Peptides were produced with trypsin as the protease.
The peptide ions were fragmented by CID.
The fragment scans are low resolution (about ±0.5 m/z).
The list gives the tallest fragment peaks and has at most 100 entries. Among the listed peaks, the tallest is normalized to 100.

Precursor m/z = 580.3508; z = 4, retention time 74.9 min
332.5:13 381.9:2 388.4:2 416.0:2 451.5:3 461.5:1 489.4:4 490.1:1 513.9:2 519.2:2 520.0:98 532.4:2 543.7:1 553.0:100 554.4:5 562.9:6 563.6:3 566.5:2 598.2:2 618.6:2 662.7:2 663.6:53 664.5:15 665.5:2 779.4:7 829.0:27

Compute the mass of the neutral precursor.
The neutral mass is 2317.374 Da, from (m/z − 1.00728) × 4.

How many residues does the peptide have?
Its length is 12 residues.

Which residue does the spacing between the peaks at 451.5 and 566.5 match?
Delta = 115.0; match: aspartate (D) (residue mass 115.0).

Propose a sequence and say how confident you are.
(tmtpro)-TVITEEFK(tmtpro)VPDK(tmtpro)
P(correct): 99%
Could also be: none

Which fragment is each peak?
{"332.5": "y3^2", "451.5": "y1", "489.4": "b6^2", "562.9": "b7^2", "566.5": "y2", "598.2": "y5^2", "662.7": "y6-H2O^2", "663.6": "y3", "664.5": "y3+i", "779.4": "b8^2", "829.0": "b9^2"}

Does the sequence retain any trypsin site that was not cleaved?
1 missed: after K8.

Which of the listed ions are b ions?
b6, b7, b8 and b9.

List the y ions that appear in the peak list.
y1, y2, y3 and y5.

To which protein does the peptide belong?
Far upstream element-binding protein 3 (FUBP3, Q96I24), residues 76 to 87.